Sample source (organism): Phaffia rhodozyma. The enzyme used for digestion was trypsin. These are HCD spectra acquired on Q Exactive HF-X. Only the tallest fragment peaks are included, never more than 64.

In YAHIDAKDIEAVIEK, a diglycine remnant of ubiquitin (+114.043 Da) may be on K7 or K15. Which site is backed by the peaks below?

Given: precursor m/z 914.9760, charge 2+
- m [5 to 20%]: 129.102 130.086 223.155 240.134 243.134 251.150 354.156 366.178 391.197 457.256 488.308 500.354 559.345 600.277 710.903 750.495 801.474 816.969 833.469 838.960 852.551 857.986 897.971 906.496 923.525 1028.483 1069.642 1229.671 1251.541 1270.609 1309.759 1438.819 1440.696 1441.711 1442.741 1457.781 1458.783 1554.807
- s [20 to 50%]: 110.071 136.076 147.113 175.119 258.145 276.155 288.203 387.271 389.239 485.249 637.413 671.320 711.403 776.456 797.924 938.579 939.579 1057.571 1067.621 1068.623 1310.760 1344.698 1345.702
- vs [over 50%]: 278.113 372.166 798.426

The modification is on K7: YAHIDAK(+114.04)DIEAVIEK. Localization to K7 is in line with y1 at 147.113, y2 at 276.155 and y3 at 389.239; localization to K15 is not.

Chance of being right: 0.99
Assignments: imm. H (110.071) | y1-H2O (129.102) | y1-NH3 (130.086) | imm. Y (136.076) | y1 (147.113) | y2-H2O (258.145) | y2 (276.155) | b3-H2O (354.156) | HID internal (366.178) | b3 (372.166) | y3 (389.239) | a4 (457.256) | b4 (485.249) | y4 (488.308) | y5 (559.345) | b5 (600.277) | b6 (671.320) | y13 2+ (797.924) | y13 2+ 13C (798.426) | y7 (801.474) | b8 (1028.483) | y10 (1229.671) | b10 (1270.609) | y11 (1344.698) | y11 13C (1345.702) | y12 (1457.781) | y12 13C (1458.783)